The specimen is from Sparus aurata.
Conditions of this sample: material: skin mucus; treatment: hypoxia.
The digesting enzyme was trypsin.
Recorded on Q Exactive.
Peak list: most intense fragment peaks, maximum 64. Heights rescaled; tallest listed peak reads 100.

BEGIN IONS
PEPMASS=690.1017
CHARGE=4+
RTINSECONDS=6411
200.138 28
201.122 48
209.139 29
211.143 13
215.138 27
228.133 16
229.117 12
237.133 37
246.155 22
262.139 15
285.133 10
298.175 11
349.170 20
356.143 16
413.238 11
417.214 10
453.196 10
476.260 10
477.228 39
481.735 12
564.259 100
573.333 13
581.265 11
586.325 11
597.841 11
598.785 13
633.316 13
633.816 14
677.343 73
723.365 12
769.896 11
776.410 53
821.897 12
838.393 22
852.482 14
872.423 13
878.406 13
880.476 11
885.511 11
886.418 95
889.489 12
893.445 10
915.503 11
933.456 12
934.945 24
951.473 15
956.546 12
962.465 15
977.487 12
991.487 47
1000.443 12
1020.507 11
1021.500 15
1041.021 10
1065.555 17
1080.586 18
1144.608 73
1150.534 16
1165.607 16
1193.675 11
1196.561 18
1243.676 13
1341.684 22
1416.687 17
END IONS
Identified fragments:
y2 262.14
y3 349.17
y5 477.23
y6 564.26
y7 677.34
y8 776.41
y9 889.49
y13 1341.68
b2 211.14
b5 476.26
b9++ 417.21
b10 962.47
b10++ 481.74
b14 1416.69
b16++ 821.90
b17++ 886.42
b18++ 934.95
b19++ 991.49
b20++ 1041.02
internal-LS 201.12
internal-EV 229.12
internal-FH 285.13
internal-PEE 356.14
internal-PEEP 453.20
Rank 1: LPGHAGSVNEVAFHPEEPIVLSGASDK [99%]
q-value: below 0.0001 | Protein: U5 small nuclear ribonucleoprotein 40 kDa protein (SNRNP40, A0A671UBZ8) | Position in protein: 313-339 | Taxon: Sparus aurata | Neutral mass: 2756.378 Da | Residues the ladder does not order: L1-P2, G3-A5, G6-N9, V11-H14, P15-E16, G23-A24, D26-K27